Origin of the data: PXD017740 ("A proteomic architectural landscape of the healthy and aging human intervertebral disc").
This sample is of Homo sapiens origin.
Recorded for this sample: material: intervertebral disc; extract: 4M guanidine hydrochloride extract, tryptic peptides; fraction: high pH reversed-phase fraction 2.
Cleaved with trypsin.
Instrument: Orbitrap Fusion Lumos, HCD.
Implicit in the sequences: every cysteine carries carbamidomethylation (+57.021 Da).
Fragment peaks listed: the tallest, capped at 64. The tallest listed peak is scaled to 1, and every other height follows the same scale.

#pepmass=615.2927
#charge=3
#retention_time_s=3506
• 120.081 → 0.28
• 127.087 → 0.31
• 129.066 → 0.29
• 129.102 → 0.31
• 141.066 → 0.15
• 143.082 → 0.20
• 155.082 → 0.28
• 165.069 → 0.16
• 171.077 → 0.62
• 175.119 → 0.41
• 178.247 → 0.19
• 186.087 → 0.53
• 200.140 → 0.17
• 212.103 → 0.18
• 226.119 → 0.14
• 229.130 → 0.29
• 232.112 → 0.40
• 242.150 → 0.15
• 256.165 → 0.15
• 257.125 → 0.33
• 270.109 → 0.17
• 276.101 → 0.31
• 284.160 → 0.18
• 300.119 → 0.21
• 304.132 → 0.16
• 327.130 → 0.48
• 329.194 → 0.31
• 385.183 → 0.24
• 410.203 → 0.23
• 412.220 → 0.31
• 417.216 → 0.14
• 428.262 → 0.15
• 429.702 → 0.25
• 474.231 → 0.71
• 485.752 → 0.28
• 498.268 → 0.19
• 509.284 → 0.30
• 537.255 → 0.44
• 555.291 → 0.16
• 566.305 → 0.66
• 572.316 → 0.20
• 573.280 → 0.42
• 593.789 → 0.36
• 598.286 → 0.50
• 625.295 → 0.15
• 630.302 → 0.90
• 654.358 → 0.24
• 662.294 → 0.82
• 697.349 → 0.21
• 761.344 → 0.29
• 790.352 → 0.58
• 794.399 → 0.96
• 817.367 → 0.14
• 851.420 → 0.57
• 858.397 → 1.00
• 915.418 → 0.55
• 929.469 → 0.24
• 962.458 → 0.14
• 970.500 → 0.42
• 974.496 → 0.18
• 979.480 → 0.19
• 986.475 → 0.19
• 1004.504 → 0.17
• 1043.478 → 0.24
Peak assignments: y1 175.119, y3 329.194, y5 573.280, y6 630.302, y7 761.344, y8 858.397, y8²⁺ 429.702, y9 915.418, y10 1043.478, b2 129.066, b3 186.087, b4 257.125, b5 385.183, b6 498.268, b7 555.291, b8 654.358, b11 986.475, y5-CH4SO 509.284, y6-CH4SO 566.305, y7-CH4SO 697.349, y8-CH4SO 794.399, y9-CH4SO 851.420, y10-CH4SO 979.480, a4 229.130, int. GVM[Oxidation] 304.132, int. LGVM[Oxidation] 417.216
What it could be:
#1 AGGAQLGVM[Oxidation]QGPMGPM[Oxidation]GPR (secure, 99%)
Mods: oxidation on M9 and oxidation on M16; Theoretical neutral mass: 1842.8539 Da; Cleavages seen: 15 of 18; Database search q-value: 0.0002; Source protein: Collagen alpha-1(II) chain (COL2A1, P02458); Residues: 191-209; Order taken from the database: A1-G2, P15-M16, G17-P18